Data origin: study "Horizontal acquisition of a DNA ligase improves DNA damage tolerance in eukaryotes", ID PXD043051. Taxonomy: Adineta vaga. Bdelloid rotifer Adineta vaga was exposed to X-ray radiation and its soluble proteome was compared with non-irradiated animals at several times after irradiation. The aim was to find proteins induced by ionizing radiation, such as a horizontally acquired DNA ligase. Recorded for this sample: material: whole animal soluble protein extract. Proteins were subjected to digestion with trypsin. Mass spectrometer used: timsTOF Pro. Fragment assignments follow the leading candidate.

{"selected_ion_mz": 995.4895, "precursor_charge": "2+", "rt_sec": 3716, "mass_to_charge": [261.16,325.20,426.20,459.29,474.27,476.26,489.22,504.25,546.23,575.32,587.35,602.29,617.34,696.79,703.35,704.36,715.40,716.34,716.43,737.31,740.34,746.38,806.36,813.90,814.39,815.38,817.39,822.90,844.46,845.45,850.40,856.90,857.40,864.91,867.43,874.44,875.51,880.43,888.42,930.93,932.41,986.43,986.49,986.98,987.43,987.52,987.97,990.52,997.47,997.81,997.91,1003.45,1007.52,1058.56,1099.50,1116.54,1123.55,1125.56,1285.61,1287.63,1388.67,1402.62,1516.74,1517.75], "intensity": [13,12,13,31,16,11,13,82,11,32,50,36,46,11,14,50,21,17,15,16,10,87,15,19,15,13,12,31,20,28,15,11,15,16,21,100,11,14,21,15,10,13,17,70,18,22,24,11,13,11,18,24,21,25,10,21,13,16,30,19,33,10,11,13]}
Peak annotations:
m/z 504.25: y4
m/z 617.34: y5 +L
m/z 746.38: y6 +E
m/z 874.44: y7 +Q
m/z 987.52: y8 +L
m/z 1058.56: y9 +A
m/z 1287.63: y11 +ND
m/z 1388.67: y12 +T
m/z 1516.74: y13 +Q
m/z 822.90: y14 2+ +Q
m/z 888.42: y15 2+ +M
m/z 602.29: b5
m/z 703.35: b6 +T
m/z 817.39: b7 +N
m/z 932.41: b8 +D
m/z 1003.45: b9 +A
m/z 1116.54: b10 +L
m/z 857.40: y7-NH3
m/z 813.90: y14-H2O 2+
m/z 814.39: y14-NH3 2+
m/z 986.43: b9-NH3
m/z 1099.50: b10-NH3
m/z 986.49: p-H2O 2+
m/z 986.98: p-NH3 2+
m/z 489.22: int MQQT
m/z 1517.75: y13 iso1
Putative peptide: TLMQQTNDALQELNNTR
Confidence in the match: almost certain
Elemental formula: C80H136N26O31S | Calculated monoisotopic mass: 1988.9586 Da | Precursor error: +3.0 ppm | Share of listed intensity explained: 53% | Order taken from the database: T1-L2, N14-R17